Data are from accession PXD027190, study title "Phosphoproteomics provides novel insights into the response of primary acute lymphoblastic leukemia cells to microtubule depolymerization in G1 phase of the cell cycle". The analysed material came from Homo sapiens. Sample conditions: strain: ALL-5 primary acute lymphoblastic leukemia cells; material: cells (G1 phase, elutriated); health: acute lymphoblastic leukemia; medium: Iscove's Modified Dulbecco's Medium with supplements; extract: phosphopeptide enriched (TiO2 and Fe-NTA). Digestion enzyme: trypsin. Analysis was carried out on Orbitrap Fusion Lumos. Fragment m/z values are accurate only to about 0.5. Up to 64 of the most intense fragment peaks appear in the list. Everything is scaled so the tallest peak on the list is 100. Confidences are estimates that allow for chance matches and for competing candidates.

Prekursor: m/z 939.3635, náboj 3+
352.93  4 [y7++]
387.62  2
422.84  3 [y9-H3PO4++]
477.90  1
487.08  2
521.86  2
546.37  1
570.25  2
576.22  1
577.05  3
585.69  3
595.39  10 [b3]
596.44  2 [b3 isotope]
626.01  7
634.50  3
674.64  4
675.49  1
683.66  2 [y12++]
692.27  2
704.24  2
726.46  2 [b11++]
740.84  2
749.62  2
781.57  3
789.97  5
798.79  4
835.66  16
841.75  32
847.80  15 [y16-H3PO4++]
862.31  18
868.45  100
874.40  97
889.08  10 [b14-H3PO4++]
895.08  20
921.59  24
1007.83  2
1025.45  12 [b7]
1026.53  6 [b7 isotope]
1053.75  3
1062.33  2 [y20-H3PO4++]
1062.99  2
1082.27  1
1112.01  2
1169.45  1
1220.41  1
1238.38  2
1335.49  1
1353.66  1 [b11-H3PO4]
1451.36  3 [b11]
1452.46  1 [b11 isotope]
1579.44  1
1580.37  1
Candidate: (+229.16)-HLDGEEDGSS(+79.97)DQS(+79.97)QAS(+79.97)GTTGGRR (45%) or (+229.16)-HLDGEEDGS(+79.97)SDQS(+79.97)QAS(+79.97)GTTGGRR (35%) or (+229.16)-HLDGEEDGSS(+79.97)DQS(+79.97)QASGT(+79.97)TGGRR (5%)
Protein match: Melanoma-associated antigen D2 (MAGED2, Q9UNF1)
Protein positions: 182-204